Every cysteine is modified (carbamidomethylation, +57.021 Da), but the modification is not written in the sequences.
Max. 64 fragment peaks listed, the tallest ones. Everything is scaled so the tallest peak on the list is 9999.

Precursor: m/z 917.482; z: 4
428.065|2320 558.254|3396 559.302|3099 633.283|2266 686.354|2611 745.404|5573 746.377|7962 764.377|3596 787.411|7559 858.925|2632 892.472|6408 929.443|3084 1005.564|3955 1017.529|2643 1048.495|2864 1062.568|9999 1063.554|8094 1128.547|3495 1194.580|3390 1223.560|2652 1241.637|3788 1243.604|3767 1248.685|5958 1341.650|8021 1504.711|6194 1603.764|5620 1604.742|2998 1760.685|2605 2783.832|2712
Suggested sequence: ANDGKIEGLTDEFVNLEFLSLISVGLFSVSDLPK, probability 0.90
Theoretical neutral mass: 3665.9080 Da | Stretches of unproven order: A1-E12, F13-N15, E17-I22, S23-V24, S28-V29, S30-K34
Assignments: 559.302 (y5) | 745.404 (y7) | 858.925 (b16^2+) | 892.472 (y8) | 1005.564 (y9) | 1062.568 (y10) | 1243.604 (b12) | 1248.685 (y12) | 1603.764 (b15)

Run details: The sample was prepared from Cricetulus griseus. Conditions of this sample: strain: CHO-K1 (monoclonal antibody producing); material: cells; medium: SFM-II; treatment: 37 °C (no shift). The protease used was trypsin. The peptide ions were fragmented by HCD; the mass spectrometer was Orbitrap Eclipse.